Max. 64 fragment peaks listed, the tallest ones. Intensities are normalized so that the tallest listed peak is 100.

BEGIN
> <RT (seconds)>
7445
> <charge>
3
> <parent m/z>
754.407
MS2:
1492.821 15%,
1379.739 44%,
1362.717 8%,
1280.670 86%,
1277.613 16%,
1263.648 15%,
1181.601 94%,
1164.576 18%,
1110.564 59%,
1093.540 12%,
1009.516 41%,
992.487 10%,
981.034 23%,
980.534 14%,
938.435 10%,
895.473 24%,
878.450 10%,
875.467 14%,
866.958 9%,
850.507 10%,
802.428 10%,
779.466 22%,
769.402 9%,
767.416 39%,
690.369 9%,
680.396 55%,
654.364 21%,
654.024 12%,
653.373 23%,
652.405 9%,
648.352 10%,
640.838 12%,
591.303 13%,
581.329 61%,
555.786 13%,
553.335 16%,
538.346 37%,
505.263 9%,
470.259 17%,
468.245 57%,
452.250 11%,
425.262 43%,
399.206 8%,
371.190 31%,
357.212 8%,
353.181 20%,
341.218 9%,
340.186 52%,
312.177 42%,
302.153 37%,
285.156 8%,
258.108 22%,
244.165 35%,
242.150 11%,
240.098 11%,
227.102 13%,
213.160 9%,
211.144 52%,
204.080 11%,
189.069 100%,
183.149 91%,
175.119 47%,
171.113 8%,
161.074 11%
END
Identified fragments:
y1 +R 175.119
y2 +H 312.177
y3 +L 425.262
y4 +I 538.346
y5 +D 653.373
y6 +N 767.416
y7 +Q 895.473
y8 +N 1009.516
y8^2 505.263
y9 +T 1110.564
y9^2 555.786
y10 +A 1181.601
y10^2 591.303
y11 +V 1280.670
y11^2 640.838
y12 +V 1379.739
y12^2 690.369
y13 +L 1492.821
y15^2 +EQ 875.467
y17^2 +PI 980.534
y17^3 654.024
b2 +MG 189.069
b3 +L 302.153
b4 +P 399.206
y7-17 878.450
y8-17 992.487
y9-17 1093.540
y10-17 1164.576
y11-17 1263.648
y12-17 1362.717
y14-17^2 802.428
y15-17^2 866.958
a2 161.074
int. GL 171.113
int. LP-28 183.149
int. LP 211.144
int. LV 213.160
int. EQ-18 240.098
int. QL 242.150
int. EQ 258.108
int. PIE 340.186
int. QLV 341.218
int. IEQ-18 353.181
int. IEQ 371.190
int. PIEQ 468.245
int. EQLV 470.259
int. PIEQL 581.329
int. PIEQLV 680.396
y17^3 iso1 654.364
y17^2 iso1 981.034
Peptide: MGLPIEQLVVATNQNDILHR, probability 99%
Modifications: none
Chemical formula: C98H165N29O30S
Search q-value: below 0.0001
Protein match: Threonine synthase (thrC, Q5LNY2)
Position in protein: 269-288
Protein's organism: Ruegeria pomeroyi
Residues whose order the peaks leave open: M1-G2, E6-Q7

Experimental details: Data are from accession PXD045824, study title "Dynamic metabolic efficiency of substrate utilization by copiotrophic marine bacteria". Species listed for the study: Alteromonas macleodii and Ruegeria pomeroyi DSS-3. Conditions of this sample: strain: DSS-3; material: cells; medium: glucose + acetate. The peptides result from digestion with trypsin. MS/MS acquired on Orbitrap Fusion.